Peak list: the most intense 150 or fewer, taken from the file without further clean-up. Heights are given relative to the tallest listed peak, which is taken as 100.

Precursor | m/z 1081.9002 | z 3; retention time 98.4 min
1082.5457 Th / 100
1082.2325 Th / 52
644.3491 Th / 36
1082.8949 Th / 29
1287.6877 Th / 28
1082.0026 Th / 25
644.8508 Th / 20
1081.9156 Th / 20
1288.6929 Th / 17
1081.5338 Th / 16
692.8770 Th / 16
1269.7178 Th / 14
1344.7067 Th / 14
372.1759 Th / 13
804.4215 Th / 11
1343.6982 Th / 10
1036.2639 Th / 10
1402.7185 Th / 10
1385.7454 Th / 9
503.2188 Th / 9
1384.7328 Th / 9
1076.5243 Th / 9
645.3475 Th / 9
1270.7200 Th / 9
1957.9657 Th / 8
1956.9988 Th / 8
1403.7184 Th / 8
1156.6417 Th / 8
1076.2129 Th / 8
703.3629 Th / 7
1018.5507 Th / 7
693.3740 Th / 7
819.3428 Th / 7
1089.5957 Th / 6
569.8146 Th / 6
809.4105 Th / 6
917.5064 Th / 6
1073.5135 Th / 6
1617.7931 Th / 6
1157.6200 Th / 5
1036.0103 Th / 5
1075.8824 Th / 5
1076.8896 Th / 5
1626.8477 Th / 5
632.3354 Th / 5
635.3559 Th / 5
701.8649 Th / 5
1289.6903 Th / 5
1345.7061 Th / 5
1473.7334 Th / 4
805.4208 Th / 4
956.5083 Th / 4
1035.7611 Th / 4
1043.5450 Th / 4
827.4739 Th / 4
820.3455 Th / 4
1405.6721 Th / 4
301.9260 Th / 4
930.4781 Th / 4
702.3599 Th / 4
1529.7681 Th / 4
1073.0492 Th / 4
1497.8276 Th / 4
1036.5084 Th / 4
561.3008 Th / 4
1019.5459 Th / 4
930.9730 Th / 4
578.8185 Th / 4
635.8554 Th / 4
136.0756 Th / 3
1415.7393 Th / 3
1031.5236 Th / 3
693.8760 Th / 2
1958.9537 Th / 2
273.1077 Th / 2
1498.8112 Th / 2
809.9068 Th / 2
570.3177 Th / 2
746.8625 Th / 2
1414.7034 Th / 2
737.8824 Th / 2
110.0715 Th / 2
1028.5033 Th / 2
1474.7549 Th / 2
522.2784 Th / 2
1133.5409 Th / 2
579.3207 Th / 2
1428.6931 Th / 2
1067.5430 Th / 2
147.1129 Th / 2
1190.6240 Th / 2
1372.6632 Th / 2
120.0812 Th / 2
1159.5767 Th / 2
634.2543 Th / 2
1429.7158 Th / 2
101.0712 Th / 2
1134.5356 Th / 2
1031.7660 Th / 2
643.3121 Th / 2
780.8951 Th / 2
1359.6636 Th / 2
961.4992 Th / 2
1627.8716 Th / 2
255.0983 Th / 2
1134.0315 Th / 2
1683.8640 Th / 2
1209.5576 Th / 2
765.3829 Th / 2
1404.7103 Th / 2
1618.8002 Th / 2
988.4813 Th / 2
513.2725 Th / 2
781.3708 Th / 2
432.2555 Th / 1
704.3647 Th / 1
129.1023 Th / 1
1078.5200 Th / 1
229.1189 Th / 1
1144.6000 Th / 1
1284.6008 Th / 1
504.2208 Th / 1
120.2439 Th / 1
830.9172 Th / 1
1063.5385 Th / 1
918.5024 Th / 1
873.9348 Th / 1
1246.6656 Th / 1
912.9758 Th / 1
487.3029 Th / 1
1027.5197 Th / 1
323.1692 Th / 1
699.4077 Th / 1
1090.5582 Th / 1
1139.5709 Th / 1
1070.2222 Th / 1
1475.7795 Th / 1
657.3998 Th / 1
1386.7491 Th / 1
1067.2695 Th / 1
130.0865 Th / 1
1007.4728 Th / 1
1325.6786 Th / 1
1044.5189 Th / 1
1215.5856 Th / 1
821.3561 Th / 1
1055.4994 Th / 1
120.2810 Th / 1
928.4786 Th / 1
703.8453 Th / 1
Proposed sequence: TTLNRIQESLIDLEGSADPTATLTAAEERK, 99%
Precursor mass error: +4.9 ppm
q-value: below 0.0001
Protein: Syndetin (Vps50, Q8CI71)
Protein positions: 674-703
Protein's organism: Mus musculus
Neutral mass: 3242.679 Da
Fragment ions: 101.07 -> Imm-Q, 129.10 -> y1-H2O, 130.09 -> y1-NH3, 147.11 -> y1, 229.12 -> internal ID, 432.26 -> y3, 513.27 -> b9-H2O(2+), 522.28 -> b9(2+), 561.30 -> y4, 569.81 -> b10-H2O(2+), 570.32 -> b10-H2O(2+) 13C, 578.82 -> b10(2+), 579.32 -> b10(2+) 13C, 632.34 -> y5, 635.36 -> b11(2+), 635.86 -> b11(2+) 13C, 644.35 -> y12(2+), 644.85 -> y12(2+) 13C, 645.35 -> y12(2+) 13C2, 692.88 -> b12(2+), 693.37 -> b12(2+) 13C, 693.88 -> b12(2+) 13C2, 699.41 -> b6, 701.86 -> y13(2+), 703.36 -> y6, 704.36 -> y6 13C, 780.90 -> y15(2+), 804.42 -> y7, 805.42 -> y7 13C, 809.41 -> y16(2+), 809.91 -> y16(2+) 13C, 827.47 -> b7, 873.93 -> y17(2+), 912.98 -> b17-NH3(2+), 917.51 -> y8, 918.50 -> y8 13C, 930.48 -> y18(2+), 930.97 -> y18(2+) 13C, 956.51 -> b8, 1018.55 -> y9, 1019.55 -> y9 13C, 1027.52 -> b19(2+), 1036.01 -> y20-NH3(2+), 1036.51 -> y20-NH3(2+) 13C, 1043.55 -> b9, 1044.52 -> y20(2+), 1075.88 -> parent-H2O(3+), 1076.21 -> parent-H2O(3+) 13C, 1089.60 -> y10, 1144.60 -> y22(2+), 1156.64 -> b10, 1190.62 -> y11, 1269.72 -> b11, 1270.72 -> b11 13C, 1287.69 -> y12, 1288.69 -> y12 13C, 1289.69 -> y12 13C2, 1384.73 -> b12, 1385.75 -> b12 13C, 1386.75 -> b12 13C2, 1402.72 -> y13, 1403.72 -> y13 13C, 1404.71 -> y13 13C2, 1473.73 -> y14, 1497.83 -> b13, 1617.79 -> y16, 1618.80 -> y16 13C, 1626.85 -> b14, 1683.86 -> b15, 1957.00 -> b18, 1957.97 -> y19-NH3, 1958.95 -> y19-NH3 13C

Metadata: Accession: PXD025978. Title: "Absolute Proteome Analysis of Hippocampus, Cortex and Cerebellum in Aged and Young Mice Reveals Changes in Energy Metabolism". The sample comes from Mus musculus. Sample details: strain: C57BL/10J; extract: SDS lysate, MED FASP LysC and trypsin digest. The protease used was trypsin. The peptide ions were fragmented by HCD; the mass spectrometer was Q Exactive HF.